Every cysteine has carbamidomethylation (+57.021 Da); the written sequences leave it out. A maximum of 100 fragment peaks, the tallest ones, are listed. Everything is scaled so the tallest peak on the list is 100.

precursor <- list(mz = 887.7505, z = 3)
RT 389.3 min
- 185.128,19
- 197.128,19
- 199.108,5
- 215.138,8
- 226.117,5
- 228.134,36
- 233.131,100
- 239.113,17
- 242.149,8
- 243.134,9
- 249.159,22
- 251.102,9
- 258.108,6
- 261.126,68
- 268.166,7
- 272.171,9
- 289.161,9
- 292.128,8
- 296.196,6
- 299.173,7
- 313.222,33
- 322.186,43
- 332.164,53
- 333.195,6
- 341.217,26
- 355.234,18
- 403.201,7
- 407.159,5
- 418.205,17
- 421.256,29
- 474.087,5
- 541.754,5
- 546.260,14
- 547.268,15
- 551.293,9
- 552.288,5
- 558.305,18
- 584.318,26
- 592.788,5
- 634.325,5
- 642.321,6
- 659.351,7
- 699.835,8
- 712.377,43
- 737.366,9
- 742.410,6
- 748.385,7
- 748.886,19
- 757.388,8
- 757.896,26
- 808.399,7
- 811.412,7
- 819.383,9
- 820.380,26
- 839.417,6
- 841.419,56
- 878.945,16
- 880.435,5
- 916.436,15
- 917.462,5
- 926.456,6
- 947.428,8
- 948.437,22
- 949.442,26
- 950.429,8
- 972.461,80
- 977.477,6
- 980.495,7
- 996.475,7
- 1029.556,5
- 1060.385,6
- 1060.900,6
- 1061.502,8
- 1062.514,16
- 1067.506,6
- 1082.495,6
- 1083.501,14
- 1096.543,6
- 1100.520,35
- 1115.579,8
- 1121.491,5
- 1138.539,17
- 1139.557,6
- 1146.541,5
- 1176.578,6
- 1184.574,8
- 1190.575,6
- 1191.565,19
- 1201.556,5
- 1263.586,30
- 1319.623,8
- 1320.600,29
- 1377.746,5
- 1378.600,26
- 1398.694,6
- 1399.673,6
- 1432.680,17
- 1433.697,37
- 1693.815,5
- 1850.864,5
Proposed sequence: M[Oxidation]LAASAHLGTTNVDYQMEQYVFR, 0.99
Molecular formula: C116H177N31O37S2
Precursor mass error: -2.5 ppm
Matched intensity: 46%
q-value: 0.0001
Source protein: Small ribosomal subunit protein uS2 (TRIADDRAFT_49917, B3RPX6)
Residues: 18-40
Neutral mass: 2660.230 Da
Order not shown by the fragments: M1-L2, S5-L8, G9-N12, F22-R23
Peaks accounted for:
| m/z | ion |
|---|---|
| 185.128 | internal LA |
| 197.128 | b2-CH4SO |
| 233.131 | a2 |
| 258.108 | internal EQ |
| 261.126 | b2 |
| 268.166 | b3-CH4SO |
| 292.128 | internal YQ |
| 322.186 | y2 |
| 332.164 | b3 |
| 403.201 | b4 |
| 407.159 | internal DYQ |
| 421.256 | y3 |
| 541.754 | y8-H2O^2+ |
| 584.318 | y4 |
| 592.788 | b12^2+ |
| 642.321 | b13^2+ |
| 699.835 | b14^2+ |
| 712.377 | y5 |
| 811.412 | b8 |
| 841.419 | y6 |
| 972.461 | y7 |
| 1083.501 | y8-NH3 |
| 1100.520 | y8 |
| 1184.574 | b12 |
| 1263.586 | y9 |
| 1378.600 | y10 |
Looks chimeric with: VAGILEEIQCLQENR [z=2] - b3 228.134, y2 289.161, b4 341.217, y3 418.205, y4 546.260, y5 659.351, y6 819.383

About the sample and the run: Sample origin: Trichoplax sp. H2. Recorded for this sample: material: whole animals. Enzymatic digestion was performed using trypsin. Instrument = Q Exactive; fragmentation = HCD.